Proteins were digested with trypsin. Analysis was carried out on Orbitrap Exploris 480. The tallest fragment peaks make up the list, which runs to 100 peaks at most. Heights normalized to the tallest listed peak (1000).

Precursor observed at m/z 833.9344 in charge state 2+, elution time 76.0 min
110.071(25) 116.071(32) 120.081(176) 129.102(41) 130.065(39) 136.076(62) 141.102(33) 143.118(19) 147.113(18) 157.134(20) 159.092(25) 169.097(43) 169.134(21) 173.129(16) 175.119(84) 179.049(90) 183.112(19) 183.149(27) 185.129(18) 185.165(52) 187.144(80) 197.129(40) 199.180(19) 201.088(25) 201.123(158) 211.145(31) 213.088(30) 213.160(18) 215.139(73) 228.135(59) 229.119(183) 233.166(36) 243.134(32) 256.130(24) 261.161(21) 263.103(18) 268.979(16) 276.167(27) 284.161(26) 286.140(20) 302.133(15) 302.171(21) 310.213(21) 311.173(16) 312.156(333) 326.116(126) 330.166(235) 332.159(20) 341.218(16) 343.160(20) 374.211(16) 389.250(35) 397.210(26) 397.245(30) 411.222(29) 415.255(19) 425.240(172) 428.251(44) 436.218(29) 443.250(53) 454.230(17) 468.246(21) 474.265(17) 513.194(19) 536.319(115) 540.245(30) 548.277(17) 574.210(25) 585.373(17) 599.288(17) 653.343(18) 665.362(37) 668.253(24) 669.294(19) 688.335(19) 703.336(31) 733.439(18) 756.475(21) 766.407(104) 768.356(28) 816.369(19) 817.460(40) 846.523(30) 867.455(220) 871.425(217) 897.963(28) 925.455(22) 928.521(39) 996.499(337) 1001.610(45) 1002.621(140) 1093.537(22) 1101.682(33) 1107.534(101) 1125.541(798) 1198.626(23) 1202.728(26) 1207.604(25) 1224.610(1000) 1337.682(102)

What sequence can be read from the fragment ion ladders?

The precursor sits at m/z 833.9344 with charge 2+, so the neutral mass is 1665.854 Da.

From the C-terminus, the y series, with water plus one proton (19.018) as its origin:
y1 175.119: +156.101 = R
y2 276.167: +101.048 = T
y3 389.250: +113.083 = L/I
y4 536.319: +147.069 = F
y5 665.362: +129.043 = E
y6 766.407: +101.045 = T
y7 867.455: +101.048 = T
y8 996.499: +129.044 = E
y9 1125.541: +129.042 = E
y10 1224.610: +99.069 = V
y11 1337.682: +113.072 = L/I
The whole peptide (MH+) lies 329.18 above the last y ion, matching residues not identified by this step

b ions in order from the N-terminus, measured from a proton (1.007):
b2 229.119: +228.112 = a gap that could be D + L/I, or E + V, or M + P
b3 330.166: +101.047 = T
b4 443.250: +113.084 = L/I

From these steps alone: [gap 228.112]TLVEETTEFLTR. Mass does not tell L from I, so L stands for either.

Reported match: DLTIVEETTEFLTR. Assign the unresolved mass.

DL accounts for the 228.112 gap (calc. 228.111).
Its calculated mass is 1665.846 Da, and the precursor gives 1665.854.

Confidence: secure, 99%
Fragment ions: 120.08 imm(F), 175.12 y1, 185.17 int(IV-CO), 187.14 int(LT-CO), 197.13 int(LT-H2O), 201.12 a2, 213.16 int(IV), 215.14 int(LT), 229.12 b2, 233.17 int(FL-CO), 261.16 int(FL), 276.17 y2, 302.17 a3, 312.16 b3-H2O, 330.17 b3, 389.25 y3, 415.26 a4, 425.24 b4-H2O, 443.25 b4, 536.32 y4, 665.36 y5, 766.41 y6, 867.46 y7, 996.50 y8, 1107.53 y9-H2O, 1125.54 y9, 1224.61 y10, 1337.68 y11